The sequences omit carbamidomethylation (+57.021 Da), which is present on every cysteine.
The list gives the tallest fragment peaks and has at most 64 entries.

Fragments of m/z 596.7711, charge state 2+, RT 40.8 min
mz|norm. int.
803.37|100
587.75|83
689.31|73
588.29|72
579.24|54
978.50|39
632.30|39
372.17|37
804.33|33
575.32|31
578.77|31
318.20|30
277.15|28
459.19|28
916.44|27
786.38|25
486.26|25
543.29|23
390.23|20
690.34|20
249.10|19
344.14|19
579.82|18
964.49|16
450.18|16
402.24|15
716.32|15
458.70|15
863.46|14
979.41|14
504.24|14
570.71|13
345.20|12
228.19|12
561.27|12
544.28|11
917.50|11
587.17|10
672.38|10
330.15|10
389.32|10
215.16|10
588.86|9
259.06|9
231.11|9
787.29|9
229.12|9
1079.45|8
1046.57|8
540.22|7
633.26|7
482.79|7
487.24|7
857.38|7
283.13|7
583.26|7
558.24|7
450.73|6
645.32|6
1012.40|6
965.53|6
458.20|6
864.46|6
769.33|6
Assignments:
y3: 318.20
y5: 575.32
y6: 632.30
y7: 689.31
y8: 803.37
y8^2+: 402.24
y9: 916.44
y9^2+: 458.70
b2: 277.15
b3: 390.23
b4: 504.24
b5: 561.27
y5-17: 558.24
y8-17: 786.38
b2-18: 259.06
b3-18: 372.17
b4-18: 486.26
b5-18: 543.29
b8-18: 857.38
a2: 249.10
prec-18^2+: 587.75
y6 M+1: 633.26
y7 M+1: 690.34
y8-17 M+1: 787.29
y8 M+1: 804.33
y9 M+1: 917.50
Top candidate: EFINGGPCGNK
Estimated probability: 99%
Alternative assignments: nothing close
Chemical formula: C50H77N15O17S | Mass error: -5.5 ppm | Intensity explained: 56%

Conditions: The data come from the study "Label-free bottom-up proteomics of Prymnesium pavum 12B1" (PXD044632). Sample organism: Prymnesium parvum. Experimental condition: strain: 12B1; material: lyophilized cell pellet; extract: tryptic peptides (urea/SDS lysate). Digestion was done with trypsin. Fragmentation by CID; spectra measured on Orbitrap Fusion. Low-resolution MS/MS; allow 0.5 m/z on fragment masses.